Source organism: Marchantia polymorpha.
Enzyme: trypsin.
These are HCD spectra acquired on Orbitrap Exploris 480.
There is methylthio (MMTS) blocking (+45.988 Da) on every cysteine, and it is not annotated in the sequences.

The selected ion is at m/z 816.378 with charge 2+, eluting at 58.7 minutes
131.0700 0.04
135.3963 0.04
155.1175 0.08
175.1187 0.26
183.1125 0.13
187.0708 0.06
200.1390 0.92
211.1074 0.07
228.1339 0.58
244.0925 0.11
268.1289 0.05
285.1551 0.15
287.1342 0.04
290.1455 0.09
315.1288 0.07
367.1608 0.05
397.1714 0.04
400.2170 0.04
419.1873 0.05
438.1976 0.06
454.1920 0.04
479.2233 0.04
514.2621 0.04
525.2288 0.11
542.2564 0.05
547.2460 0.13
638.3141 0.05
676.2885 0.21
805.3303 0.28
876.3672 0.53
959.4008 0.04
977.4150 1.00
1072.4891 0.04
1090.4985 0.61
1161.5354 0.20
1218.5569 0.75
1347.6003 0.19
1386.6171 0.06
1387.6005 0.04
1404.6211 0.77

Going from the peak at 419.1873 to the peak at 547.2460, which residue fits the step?
Measured gap 128.0587 versus residue mass 128.0586: a match to glutamine (Q).

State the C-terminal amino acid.
Arginine (R).

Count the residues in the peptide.
Length: 15 residues.

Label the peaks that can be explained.
175.1187 y1, 290.1455 y2, 419.1873 y3, 547.2460 y4, 676.2885 y5, 805.3303 y6, 876.3672 y7, 977.4150 y8, 1090.4985 y9, 1161.5354 y10, 1218.5569 y11, 1347.6003 y12, 1404.6211 y13, 228.1339 b2, 285.1551 b3, 542.2564 b6, 959.4008 y8-H2O, 1072.4891 y9-H2O, 1386.6171 y13-H2O, 1387.6005 y13-NH3, 211.1074 b2-NH3, 268.1289 b3-NH3, 397.1714 b4-NH3, 454.1920 b5-NH3, 525.2288 b6-NH3, 638.3141 b7-NH3, 200.1390 a2, 514.2621 a6, 187.0708 int(GE), 244.0925 int(GEG), 315.1288 int(GEGA)

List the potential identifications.
NLGEGALTAEEQEDR
Probability: 99%

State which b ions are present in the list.
b2, b3 and b6.